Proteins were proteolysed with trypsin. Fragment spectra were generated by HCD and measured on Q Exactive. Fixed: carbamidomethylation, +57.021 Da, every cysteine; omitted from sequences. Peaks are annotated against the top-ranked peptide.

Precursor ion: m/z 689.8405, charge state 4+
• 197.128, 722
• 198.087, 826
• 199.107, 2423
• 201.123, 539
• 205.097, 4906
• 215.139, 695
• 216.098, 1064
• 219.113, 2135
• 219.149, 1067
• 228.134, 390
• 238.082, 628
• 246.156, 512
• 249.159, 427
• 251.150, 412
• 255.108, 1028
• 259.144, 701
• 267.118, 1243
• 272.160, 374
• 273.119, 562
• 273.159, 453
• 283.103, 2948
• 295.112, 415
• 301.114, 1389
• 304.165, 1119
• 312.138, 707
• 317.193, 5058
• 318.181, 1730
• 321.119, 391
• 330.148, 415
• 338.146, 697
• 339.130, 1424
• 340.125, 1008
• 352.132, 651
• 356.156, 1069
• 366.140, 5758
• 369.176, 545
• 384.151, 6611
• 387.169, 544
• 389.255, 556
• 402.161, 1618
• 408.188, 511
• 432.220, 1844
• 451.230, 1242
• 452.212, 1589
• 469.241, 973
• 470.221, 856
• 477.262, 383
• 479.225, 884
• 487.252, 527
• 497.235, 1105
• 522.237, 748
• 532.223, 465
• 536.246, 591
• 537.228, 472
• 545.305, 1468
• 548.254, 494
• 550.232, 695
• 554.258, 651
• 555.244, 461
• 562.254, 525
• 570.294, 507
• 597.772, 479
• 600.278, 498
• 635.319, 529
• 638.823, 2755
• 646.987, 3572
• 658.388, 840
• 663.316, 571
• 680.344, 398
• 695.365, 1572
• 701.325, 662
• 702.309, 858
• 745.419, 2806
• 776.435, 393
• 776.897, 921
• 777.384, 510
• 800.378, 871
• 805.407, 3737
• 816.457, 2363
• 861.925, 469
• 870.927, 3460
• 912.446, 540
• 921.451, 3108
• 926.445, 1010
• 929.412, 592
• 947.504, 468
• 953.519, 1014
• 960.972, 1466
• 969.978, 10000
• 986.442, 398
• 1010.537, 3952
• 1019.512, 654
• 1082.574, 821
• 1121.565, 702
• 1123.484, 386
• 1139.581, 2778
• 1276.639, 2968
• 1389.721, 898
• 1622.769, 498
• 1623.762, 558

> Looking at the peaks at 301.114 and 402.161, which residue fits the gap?
It works out to 101.047, which fits threonine (T) (residue mass 101.048).

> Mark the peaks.
y2 (246.156), y3 (317.193), y4 (432.220), y5 (545.305), y6 (658.388), y7 (745.419), y8 (816.457), y9 (953.519), y9 2+ (477.262), y10 (1010.537), y11 (1139.581), y11 2+ (570.294), y12 (1276.639), y12 2+ (638.823), y13 (1389.721), y13 2+ (695.365), y14 2+ (776.897), y15 2+ (805.407), y16 2+ (870.927), y17 2+ (921.451), y18 2+ (969.978), y18 3+ (646.987), y19 2+ (1019.512), y21 2+ (1121.565), b3 (301.114), b4 (402.161), y16-H2O 2+ (861.925), y17-H2O 2+ (912.446), y18-H2O 2+ (960.972), b3-H2O (283.103), b4-H2O (384.151), b5-H2O (497.235), b6-H2O (554.258), b6-NH3 (555.244), b7-H2O (701.325), b7-NH3 (702.309), a3 (273.119), internal VP (197.128), internal NT-H2O (198.087), internal PT (199.107), internal SL (201.123), internal GF (205.097), internal TI (215.139), internal NT (216.098), internal LH (251.150), internal TIG (272.160), internal GFV (304.165), internal PTM-H2O (312.138), internal IGF (318.181), internal PTM (330.148), internal MGY (352.132), internal PTMG (387.169), internal PTMGY (550.232), internal PTMGYL (663.316)

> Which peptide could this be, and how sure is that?
EGNTIGFVPTMGYLHEGHASLIDAAR - 99%

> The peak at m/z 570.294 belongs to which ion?
It is y11 2+ at m/z 570.294: the last 11 residues (EGHASLIDAAR), charge 2+.

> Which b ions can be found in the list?
b3 and b4.